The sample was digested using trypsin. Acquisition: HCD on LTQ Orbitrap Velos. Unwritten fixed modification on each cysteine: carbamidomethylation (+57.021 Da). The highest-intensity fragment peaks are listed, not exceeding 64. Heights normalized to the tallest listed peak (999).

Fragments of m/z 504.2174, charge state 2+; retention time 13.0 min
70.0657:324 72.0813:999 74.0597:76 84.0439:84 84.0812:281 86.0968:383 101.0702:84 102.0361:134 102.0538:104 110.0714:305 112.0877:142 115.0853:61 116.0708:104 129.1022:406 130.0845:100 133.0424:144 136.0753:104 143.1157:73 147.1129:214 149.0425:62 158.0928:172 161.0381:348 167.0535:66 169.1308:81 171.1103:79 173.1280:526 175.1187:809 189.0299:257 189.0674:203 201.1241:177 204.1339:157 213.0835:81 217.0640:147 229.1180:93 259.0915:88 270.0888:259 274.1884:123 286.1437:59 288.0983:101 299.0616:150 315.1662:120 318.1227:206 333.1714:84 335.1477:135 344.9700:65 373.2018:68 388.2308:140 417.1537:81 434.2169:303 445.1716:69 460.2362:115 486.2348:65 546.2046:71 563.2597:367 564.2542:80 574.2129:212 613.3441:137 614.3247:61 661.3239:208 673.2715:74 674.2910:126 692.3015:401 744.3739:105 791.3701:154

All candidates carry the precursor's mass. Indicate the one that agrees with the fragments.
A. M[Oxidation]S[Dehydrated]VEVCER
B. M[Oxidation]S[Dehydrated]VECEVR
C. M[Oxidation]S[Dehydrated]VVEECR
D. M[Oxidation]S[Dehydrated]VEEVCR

D, i.e. M[Oxidation]S[Dehydrated]VEEVCR. Number of matched b and y ions: 6 for A, 7 for B, 5 for C and 9 for D.

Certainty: 0.90
Interpreted peaks:
72.08  immonium V
84.04  immonium E-H2O
102.05  immonium E
112.09  immonium R-NH3
133.04  immonium C(cam)
158.09  y1-NH3
175.12  y1
189.07  a2
217.06  b2
318.12  y2-NH3
335.15  y2
434.22  y3
445.17  b4
563.26  y4
574.21  b5
674.29  y5-H2O
692.30  y5
791.37  y6